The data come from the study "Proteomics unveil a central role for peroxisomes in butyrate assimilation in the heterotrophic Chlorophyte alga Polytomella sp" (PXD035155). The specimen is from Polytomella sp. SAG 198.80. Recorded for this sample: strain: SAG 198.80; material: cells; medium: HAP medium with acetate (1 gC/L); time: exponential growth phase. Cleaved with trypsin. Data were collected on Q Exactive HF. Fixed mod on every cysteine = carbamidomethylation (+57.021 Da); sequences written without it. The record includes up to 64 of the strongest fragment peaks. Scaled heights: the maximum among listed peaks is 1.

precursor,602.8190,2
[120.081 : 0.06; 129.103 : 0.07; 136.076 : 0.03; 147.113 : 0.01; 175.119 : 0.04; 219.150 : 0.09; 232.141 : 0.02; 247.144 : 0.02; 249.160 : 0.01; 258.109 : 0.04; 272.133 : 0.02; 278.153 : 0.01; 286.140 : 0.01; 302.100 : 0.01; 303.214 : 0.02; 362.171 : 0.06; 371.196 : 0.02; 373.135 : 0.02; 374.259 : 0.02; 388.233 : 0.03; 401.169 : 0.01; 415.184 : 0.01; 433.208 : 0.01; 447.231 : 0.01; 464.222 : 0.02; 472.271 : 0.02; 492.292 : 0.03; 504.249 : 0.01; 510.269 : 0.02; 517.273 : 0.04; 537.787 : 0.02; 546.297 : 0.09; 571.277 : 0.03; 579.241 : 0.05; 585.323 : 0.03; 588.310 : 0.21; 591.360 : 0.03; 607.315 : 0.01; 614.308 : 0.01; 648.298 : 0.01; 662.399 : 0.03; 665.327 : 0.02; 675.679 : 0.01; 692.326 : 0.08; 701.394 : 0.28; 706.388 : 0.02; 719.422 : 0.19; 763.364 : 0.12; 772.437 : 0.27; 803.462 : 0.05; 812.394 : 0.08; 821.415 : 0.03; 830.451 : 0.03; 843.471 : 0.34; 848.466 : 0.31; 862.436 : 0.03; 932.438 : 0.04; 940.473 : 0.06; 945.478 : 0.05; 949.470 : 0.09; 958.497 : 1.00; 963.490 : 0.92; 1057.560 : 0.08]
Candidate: FVDAALAEVNR, probability 99%
PTMs: none
Precursor error: -1.1 ppm
Matched intensity: 49%
Protein: Ribosome-recycling factor, chloroplastic (PPAR00522_LOCUS22294, A0A7S0YU57)
Position in protein: 311-321
Observed mass: 1203.623 Da
Residues whose order the peaks leave open: V9-N10
Peak annotations:
958.497 y9
843.471 y8
701.394 y6
772.437 y7
588.310 y5
219.150 a2
1057.560 y10
120.081 Imm-F
362.171 b3
175.119 y1
517.273 y4
258.109 internal DAA
571.277 y5-NH3
388.233 y3
247.144 b2
371.196 internal DAAL
272.133 y2-NH3
433.208 b4
286.140 internal VDA
504.249 b5